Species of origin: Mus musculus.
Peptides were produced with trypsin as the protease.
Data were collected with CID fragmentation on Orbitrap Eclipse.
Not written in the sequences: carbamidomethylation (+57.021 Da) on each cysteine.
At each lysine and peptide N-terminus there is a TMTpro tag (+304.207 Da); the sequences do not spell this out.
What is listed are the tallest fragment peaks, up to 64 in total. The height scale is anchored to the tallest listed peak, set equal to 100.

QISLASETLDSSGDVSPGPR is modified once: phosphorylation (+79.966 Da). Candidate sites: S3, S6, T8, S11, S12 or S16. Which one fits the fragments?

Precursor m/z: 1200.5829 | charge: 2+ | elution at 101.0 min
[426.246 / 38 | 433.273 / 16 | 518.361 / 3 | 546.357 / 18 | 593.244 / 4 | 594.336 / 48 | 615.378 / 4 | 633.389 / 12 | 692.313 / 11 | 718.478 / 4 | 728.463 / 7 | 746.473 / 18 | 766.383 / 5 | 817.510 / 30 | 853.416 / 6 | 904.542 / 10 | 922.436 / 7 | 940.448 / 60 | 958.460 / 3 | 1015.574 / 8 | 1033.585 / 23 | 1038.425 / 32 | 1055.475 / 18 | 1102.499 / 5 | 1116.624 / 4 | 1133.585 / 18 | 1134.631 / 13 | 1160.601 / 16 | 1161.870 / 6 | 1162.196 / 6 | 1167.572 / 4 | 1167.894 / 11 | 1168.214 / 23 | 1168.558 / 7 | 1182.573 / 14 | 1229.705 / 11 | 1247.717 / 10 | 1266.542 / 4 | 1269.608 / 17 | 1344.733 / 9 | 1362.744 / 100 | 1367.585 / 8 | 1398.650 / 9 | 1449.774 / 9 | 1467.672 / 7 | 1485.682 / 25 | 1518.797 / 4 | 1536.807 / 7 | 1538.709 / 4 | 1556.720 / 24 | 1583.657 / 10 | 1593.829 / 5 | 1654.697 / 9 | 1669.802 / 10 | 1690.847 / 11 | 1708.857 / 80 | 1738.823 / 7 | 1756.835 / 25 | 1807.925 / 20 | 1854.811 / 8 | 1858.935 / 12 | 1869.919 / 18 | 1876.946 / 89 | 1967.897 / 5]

A fit to y6 at 692.313, b14 at 1708.857 and b15 at 1807.925 is obtained with S16 and not with S12. y6 at 692.313, b14 at 1708.857 and b15 at 1807.925 will fit S16 but will not fit S11. Supporting ion data: y10 at 1038.425, b10 at 1362.744 and b14 at 1708.857. Fit: S16, not T8. S16 carries the modification: QISLASETLDSSGDVS(ph)PGPR.

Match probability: 99%
Annotation:
426.246 y4
593.244 y5
692.313 y6
1038.425 y10
1266.542 y12
1367.585 y13
1583.657 y15
1654.697 y16
1854.811 y18
1967.897 y19
433.273 b1
546.357 b2
633.389 b3
746.473 b4
817.510 b5
904.542 b6
1033.585 b7
1134.631 b8
1247.717 b9
1362.744 b10
1449.774 b11
1536.807 b12
1593.829 b13
1708.857 b14
1807.925 b15
594.336 y6-H3PO4
766.383 y8-H3PO4
853.416 y9-H3PO4
940.448 y10-H3PO4
1055.475 y11-H3PO4
1168.558 y12-H3PO4
1269.608 y13-H3PO4
1398.650 y14-H3PO4
1485.682 y15-H3PO4
1556.720 y16-H3PO4
1669.802 y17-H3PO4
1756.835 y18-H3PO4
1869.919 y19-H3PO4
615.378 b3-H2O
728.463 b4-H2O
1015.574 b7-H2O
1116.624 b8-H2O
1229.705 b9-H2O
1344.733 b10-H2O
1518.797 b12-H2O
1690.847 b14-H2O
1876.946 b16-H3PO4
518.361 a2
718.478 a4